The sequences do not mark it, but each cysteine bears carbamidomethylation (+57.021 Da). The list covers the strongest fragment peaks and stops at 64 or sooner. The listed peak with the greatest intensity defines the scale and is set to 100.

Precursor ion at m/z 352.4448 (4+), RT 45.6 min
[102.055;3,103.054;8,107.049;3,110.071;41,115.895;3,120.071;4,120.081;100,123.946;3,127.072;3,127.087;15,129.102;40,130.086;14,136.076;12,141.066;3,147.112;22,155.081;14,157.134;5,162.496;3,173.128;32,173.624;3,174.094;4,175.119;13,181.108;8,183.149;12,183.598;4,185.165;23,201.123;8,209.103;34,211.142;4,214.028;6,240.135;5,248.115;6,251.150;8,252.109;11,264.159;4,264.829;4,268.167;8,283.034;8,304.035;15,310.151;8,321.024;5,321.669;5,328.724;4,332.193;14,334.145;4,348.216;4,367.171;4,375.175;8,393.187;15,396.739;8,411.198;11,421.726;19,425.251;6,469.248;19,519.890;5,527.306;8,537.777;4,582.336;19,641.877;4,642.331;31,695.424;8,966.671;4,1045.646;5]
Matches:
- HATTFGPLIHNAK, probability 99%
Elemental formula: C64H99N19O17; Calculated mass: 1405.7466 Da; Precursor error: +2.5 ppm; Share of listed intensity explained: 61%; Backbone bonds with an ion: 10 of 12; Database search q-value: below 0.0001; Source protein: 4-hydroxy-3-methylbut-2-enyl diphosphate reductase (ispH, A0AAI8MLJ8); Position in protein: 27-39; Protein's organism: Helicobacter cinaedi; Stretches of unproven order: H1-A2, N11-A12
What each peak is: immonium F (120.081), immonium H (110.071), y1-H2O (129.102), b2 (209.103), y1 (147.112), y5 (582.336), y4 (469.248), b4-H2O (393.187), internal GP-CO (127.087), y3 (332.193), internal GP (155.081), y1-NH3 (130.086), internal PL-CO (183.149), b4 (411.198), internal HN (252.109), y2-NH3 (201.123), b3 (310.151), internal GPL (268.167), y6 (695.424), internal IH (251.150), y7²⁺ (396.739), a2 (181.108), y8²⁺ (425.251), internal PL (211.142), y6²⁺ (348.216), y7³⁺ (264.829)

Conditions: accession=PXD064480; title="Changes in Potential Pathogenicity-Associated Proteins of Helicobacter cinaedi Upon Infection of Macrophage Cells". This one is from Helicobacter cinaedi CCUG 18818 = ATCC BAA-847. The enzyme used for digestion was trypsin. The mass spectrometer used for acquisition was Q Exactive HF.